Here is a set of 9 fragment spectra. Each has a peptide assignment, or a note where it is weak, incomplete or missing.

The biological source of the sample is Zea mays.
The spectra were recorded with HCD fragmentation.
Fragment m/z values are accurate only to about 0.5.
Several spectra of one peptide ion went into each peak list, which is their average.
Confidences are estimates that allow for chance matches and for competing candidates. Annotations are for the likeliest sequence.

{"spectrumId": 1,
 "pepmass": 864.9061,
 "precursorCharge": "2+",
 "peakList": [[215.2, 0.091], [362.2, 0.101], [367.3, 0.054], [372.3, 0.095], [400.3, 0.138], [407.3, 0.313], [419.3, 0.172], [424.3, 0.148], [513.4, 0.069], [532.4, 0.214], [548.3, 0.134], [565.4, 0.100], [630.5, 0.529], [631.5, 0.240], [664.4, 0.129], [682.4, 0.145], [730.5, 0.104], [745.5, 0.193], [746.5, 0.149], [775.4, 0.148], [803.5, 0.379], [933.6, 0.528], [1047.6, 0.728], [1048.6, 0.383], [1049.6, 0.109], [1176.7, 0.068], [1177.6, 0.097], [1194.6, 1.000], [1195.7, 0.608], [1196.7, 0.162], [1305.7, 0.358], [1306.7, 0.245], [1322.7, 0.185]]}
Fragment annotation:
- y6, 630.5
- y7, 745.5
- y9, 933.6
- y10, 1047.6
- y11, 1194.6
- y12, 1322.7
- b3, 407.3
- b5, 682.4
- y4-H2O, 400.3
- y5-H2O, 513.4
- y11-H2O, 1176.7
- y11-NH3, 1177.6
- y12-NH3, 1305.7
- b5-H2O, 664.4
- y6+i, 631.5
- y10+i, 1048.6
- y11+i, 1195.7
- y12-NH3+i, 1306.7
Best match: GYWQFNMGDVLVDGK
Chance of being right: 0.90
Molecular formula: C79H113N19O23S | Calculated mass: 1727.7977 Da | Backbone bonds with an ion: 6 of 14

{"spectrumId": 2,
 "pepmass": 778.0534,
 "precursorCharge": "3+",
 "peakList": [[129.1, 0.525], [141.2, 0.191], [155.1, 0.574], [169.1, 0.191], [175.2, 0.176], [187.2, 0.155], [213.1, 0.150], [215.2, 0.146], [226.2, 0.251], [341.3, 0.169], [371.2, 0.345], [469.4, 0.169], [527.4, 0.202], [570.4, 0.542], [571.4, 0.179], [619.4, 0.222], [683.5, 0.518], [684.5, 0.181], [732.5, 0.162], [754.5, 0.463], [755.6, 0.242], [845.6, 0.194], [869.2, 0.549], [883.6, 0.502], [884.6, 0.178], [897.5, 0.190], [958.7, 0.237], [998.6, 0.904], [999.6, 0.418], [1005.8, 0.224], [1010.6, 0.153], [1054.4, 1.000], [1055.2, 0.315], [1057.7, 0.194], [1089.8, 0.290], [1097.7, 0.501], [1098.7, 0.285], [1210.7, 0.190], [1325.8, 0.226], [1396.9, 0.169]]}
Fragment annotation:
- y1, 175.2
- y3, 469.4
- y4, 570.4
- y5, 683.5
- y6, 754.5
- y7, 883.6
- y8, 998.6
- y9, 1097.7
- y10, 1210.7
- y11, 1325.8
- y12, 1396.9
- y15²⁺, 869.2
- y18²⁺, 1005.8
- y19²⁺, 1054.4
- y20²⁺, 1089.8
- b2, 155.1
- b3, 226.2
- y4+i, 571.4
- y5+i, 684.5
- y6+i, 755.6
- y7+i, 884.6
- y8+i, 999.6
- y9+i, 1098.7
Best match: GPAPASDPDKADIVDEAITFFR
Chance of being right: 0.99
Molecular formula: C104H158N26O35 | Calculated mass: 2331.1383 Da | Backbone bonds with an ion: 15 of 21

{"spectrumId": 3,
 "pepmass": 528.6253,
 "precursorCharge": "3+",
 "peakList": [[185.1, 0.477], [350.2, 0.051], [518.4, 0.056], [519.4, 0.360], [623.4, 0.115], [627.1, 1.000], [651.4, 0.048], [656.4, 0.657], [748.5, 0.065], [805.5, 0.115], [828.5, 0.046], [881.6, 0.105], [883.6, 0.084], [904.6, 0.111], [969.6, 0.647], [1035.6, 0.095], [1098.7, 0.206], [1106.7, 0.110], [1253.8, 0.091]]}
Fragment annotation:
- y5, 519.4
- y6, 656.4
- y9, 969.6
- y10, 1098.7
- y12²⁺, 627.1
- b2, 185.1
Best match: LAFGPESLLHAVMAK
Chance of being right: 0.90
Molecular formula: C73H118N18O19S | Calculated mass: 1582.8541 Da | Backbone bonds with an ion: 6 of 14

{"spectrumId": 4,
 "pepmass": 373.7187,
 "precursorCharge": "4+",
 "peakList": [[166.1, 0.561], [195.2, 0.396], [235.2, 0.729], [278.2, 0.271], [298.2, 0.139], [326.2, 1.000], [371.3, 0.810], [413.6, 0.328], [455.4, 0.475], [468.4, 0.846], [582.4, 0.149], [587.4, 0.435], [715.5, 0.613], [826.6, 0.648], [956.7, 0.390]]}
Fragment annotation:
- y6, 715.5
- y8, 956.7
Best match: ITSHPLQELKPTK
Chance of being right: 0.60

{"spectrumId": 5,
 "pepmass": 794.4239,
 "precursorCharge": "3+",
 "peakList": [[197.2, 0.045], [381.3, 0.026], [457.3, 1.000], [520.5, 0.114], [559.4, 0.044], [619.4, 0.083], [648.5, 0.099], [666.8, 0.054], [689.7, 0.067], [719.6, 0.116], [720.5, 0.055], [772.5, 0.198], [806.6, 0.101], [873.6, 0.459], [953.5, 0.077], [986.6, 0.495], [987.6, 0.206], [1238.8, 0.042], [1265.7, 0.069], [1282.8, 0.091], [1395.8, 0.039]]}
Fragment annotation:
- y4, 457.3
- y7, 772.5
- y8, 873.6
- y9, 986.6
- b5, 520.5
- b6, 648.5
- b7, 719.6
- b8, 806.6
- b9, 953.5
- b12, 1282.8
- b13, 1395.8
- b12-NH3, 1265.7
- b13-H2O²⁺, 689.7
- b7+i, 720.5
- y9+i, 987.6
Best match: GIIHVQASFNNTIITVTDPQGR
Chance of being right: 0.90
Molecular formula: C104H169N31O33 | Calculated mass: 2380.2499 Da | Backbone bonds with an ion: 10 of 21

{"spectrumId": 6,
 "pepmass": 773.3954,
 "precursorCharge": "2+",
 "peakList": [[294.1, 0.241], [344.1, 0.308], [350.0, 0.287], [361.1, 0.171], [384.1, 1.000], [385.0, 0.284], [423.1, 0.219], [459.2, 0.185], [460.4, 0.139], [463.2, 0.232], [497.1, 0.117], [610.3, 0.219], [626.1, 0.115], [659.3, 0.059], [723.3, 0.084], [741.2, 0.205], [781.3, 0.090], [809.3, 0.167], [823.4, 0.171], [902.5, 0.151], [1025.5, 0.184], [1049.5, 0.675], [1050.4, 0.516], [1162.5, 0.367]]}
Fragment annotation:
- y3, 361.1
- y7, 823.4
- y9, 1049.5
- y10, 1162.5
- b3, 384.1
- b4, 497.1
- b5, 626.1
- b6, 723.3
- y3-NH3, 344.1
- y8-H2O, 902.5
- b3+i, 385.0
- y9+i, 1050.4
Best match: GYYIEPTIFTDVK
Chance of being right: 0.90
Molecular formula: C74H108N14O22 | Calculated mass: 1544.7763 Da | Backbone bonds with an ion: 5 of 12

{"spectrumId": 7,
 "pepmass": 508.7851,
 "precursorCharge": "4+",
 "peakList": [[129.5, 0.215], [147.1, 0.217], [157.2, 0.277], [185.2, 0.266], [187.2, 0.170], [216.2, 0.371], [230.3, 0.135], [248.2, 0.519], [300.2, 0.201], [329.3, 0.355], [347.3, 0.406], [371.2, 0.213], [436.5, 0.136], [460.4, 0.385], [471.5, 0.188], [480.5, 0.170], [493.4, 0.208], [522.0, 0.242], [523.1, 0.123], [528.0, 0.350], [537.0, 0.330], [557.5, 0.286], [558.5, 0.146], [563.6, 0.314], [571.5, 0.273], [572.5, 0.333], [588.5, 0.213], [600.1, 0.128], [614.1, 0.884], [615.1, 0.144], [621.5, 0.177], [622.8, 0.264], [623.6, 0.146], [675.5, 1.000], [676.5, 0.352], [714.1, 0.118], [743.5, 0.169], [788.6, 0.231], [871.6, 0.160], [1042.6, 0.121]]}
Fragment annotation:
- y1, 147.1
- y2, 248.2
- y3, 347.3
- y4, 460.4
- y5, 588.5
- y6, 675.5
- y7, 788.6
- y14³⁺, 471.5
- b2, 185.2
- b3, 300.2
- b4, 371.2
- b6, 621.5
- b8, 871.6
- b8²⁺, 436.5
- b10²⁺, 493.4
- b11²⁺, 537.0
- b12²⁺, 572.5
- b13²⁺, 622.8
- y2-H2O, 230.3
- y5-NH3, 571.5
- b11-H2O²⁺, 528.0
- b12-H2O²⁺, 563.6
- b13-H2O²⁺, 614.1
- b15-H2O²⁺, 714.1
- a2, 157.2
- b10³⁺ or y3-H2O, 329.3
- y6+i, 676.5
Best match: IADAIHLHGGSATLSQIVTK
Chance of being right: 0.99
Molecular formula: C89H150N26O28 | Calculated mass: 2031.1113 Da | Backbone bonds with an ion: 15 of 19

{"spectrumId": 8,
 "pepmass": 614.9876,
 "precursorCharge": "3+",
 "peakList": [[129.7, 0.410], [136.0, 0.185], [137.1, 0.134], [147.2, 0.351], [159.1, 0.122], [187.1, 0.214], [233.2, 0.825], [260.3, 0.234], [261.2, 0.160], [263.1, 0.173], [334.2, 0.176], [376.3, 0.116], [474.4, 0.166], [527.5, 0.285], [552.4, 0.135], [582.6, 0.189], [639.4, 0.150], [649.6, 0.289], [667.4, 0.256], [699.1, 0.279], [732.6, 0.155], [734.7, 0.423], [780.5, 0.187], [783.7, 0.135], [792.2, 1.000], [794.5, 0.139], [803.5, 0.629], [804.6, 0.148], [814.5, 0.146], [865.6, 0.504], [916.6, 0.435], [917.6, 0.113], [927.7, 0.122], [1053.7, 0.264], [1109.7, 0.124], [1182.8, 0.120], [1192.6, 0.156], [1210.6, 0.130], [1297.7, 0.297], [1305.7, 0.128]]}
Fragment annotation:
- y1, 147.2
- y2, 260.3
- y3²⁺, 187.1
- y4, 474.4
- y6, 732.6
- y7, 803.5
- y8, 916.6
- y9, 1053.7
- y9²⁺, 527.5
- y10, 1182.8
- y11, 1297.7
- y11²⁺, 649.6
- y12²⁺, 699.1
- y13²⁺, 734.7
- y14²⁺, 792.2
- y15²⁺, 865.6
- b3, 376.3
- a2, 233.2
- b14-H2O²⁺ or y14-NH3²⁺, 783.7
- y7+i, 804.6
- y8+i, 917.6
Best match: IFDAVDEHIAEETLIK
Chance of being right: 0.99
Molecular formula: C83H131N19O28 | Calculated mass: 1841.9411 Da | Backbone bonds with an ion: 14 of 15

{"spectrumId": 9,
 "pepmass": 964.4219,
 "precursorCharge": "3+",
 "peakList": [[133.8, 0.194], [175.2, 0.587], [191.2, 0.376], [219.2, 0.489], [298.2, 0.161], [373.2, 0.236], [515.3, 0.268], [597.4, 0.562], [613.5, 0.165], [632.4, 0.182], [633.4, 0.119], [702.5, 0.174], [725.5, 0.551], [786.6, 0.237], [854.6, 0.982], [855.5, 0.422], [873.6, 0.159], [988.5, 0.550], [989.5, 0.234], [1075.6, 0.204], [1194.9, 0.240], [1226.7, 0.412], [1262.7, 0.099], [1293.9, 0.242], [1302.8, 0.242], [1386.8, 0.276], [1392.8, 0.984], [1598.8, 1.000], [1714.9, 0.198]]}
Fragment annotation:
- y1, 175.2
- y4, 597.4
- y5, 725.5
- y6, 854.6
- y9, 1226.7
- y10, 1386.8
- y12, 1598.8
- y20²⁺, 1194.9
- y22²⁺, 1293.9
- b2, 219.2
- b8-NH3, 702.5
- a2, 191.2
- y6+i, 855.5
Best match: FASPTSAGADC[Carbamidomethyl]IDPDC[Carbamidomethyl]SWVEQWVHR
Chance of being right: 0.90
Molecular formula: C125H179N35O41S2 | Calculated mass: 2890.2439 Da | Backbone bonds with an ion: 10 of 24